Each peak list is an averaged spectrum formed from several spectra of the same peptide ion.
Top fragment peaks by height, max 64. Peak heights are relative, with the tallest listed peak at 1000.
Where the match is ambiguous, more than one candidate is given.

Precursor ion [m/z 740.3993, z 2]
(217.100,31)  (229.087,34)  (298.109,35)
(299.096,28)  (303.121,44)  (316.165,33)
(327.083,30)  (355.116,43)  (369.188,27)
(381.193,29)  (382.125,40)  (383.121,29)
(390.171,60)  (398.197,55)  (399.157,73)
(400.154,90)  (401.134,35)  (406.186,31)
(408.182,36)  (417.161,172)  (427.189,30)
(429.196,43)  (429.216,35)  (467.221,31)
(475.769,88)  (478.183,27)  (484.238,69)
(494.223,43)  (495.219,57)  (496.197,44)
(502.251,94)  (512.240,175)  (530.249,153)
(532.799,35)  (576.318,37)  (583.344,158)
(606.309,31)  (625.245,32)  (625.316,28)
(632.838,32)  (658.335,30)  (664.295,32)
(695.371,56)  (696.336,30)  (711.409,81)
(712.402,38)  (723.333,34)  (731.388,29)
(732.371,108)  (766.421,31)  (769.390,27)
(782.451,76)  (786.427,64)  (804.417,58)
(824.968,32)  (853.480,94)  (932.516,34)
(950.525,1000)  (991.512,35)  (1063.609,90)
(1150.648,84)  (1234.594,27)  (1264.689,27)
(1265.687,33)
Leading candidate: TNNSLPAAQHLSVK
Match confidence: secure
Other possibilities: none found
Modifications: none | Formula: C63H106N20O21 | Calculated mass: 1478.7841 Da
Ions assigned:
229.09  internal NN
399.16  b4-18
400.15  b4-17
417.16  b4
475.77  y9^2+
502.25  a5
512.24  b5-18
530.25  b5
583.34  y5
632.84  y12^2+
658.34  b13-18^2+
711.41  y6
712.40  y6 iso1
731.39  precursor-18^2+
769.39  b8
782.45  y7
853.48  y8
932.52  y9-18
950.53  y9
1063.61  y10
1150.65  y11
1234.59  b12
1264.69  y12
1265.69  y12 iso1

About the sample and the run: The sample material stems from Zea mays. Precursor fragmentation: CID.